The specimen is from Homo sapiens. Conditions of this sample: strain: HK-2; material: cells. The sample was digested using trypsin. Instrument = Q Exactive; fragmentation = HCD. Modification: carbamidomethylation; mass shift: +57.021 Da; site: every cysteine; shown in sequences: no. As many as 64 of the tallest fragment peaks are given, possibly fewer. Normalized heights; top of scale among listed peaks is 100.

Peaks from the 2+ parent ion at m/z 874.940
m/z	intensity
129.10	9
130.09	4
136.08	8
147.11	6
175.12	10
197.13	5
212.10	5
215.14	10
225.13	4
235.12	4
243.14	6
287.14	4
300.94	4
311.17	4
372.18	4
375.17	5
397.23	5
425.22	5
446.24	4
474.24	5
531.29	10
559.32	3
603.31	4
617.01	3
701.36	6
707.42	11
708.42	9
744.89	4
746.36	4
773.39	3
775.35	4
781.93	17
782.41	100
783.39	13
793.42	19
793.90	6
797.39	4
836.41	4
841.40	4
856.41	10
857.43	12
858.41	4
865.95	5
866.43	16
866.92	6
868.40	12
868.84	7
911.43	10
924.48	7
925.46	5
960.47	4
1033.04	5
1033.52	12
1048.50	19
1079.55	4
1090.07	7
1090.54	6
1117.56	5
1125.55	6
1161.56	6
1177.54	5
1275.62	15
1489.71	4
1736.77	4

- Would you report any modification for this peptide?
  Nope.

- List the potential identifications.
  YPNVNIHNFTTSWR
Estimated confidence: 99%
Other possibilities: none found

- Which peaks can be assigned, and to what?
  136.08 = Y immonium, 175.12 = y1, 375.17 = b3, 446.24 = a4, 474.24 = b4, 701.36 = b6, 797.39 = y6, 866.43 = p-NH3++, 911.43 = y7, 1048.50 = y8, 1161.56 = y9, 1275.62 = y10

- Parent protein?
  Spectrin beta chain, non-erythrocytic 1 (SPTBN1, Q01082), residues 190 to 203.

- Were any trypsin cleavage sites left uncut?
  Zero.

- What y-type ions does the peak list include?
  y1, y6, y7, y8, y9 and y10.

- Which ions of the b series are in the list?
  b3, b4 and b6.